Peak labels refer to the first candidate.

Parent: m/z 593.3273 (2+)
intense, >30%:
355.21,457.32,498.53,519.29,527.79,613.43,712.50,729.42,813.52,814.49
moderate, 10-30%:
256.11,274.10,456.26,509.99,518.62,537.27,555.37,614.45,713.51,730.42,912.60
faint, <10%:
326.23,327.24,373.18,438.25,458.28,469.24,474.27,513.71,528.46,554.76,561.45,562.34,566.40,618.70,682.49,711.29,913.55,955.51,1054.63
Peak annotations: 813.52: y7 | 613.43: y5 | 729.42: b7 | 457.32: y4 | 498.53: y9-H2O 2+ | 712.50: y6 | 527.79: b10 2+ | 814.49: y7 isotope | 355.21: b4-H2O | 555.37: b6-H2O | 912.60: y8 | 256.11: b3-H2O | 730.42: b7 isotope | 274.10: b3 | 456.26: b5-H2O | 614.45: y5 isotope | 713.51: y6 isotope | 1054.63: b10 | 373.18: b4 | 955.51: b9 | 711.29: b7-H2O | 913.55: y8 isotope | 474.27: b5 | 458.28: y4 isotope
Rank 1: DGTVTVRPEVL
Estimated confidence: firm, 99%
Mods: none; Mass error: -0.0 ppm; Matched intensity: 81%; Neutral mass: 1184.640 Da; Specificity: one end was not made by the enzyme; Stretches of unproven order: D1-T3, P8-E9

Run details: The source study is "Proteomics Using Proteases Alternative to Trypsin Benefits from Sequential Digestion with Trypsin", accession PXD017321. Material from Schizosaccharomyces pombe OY26 was analysed. Instrument: LTQ Orbitrap Elite (fragmentation by CID). Expect fragment mass errors of up to 0.5 m/z.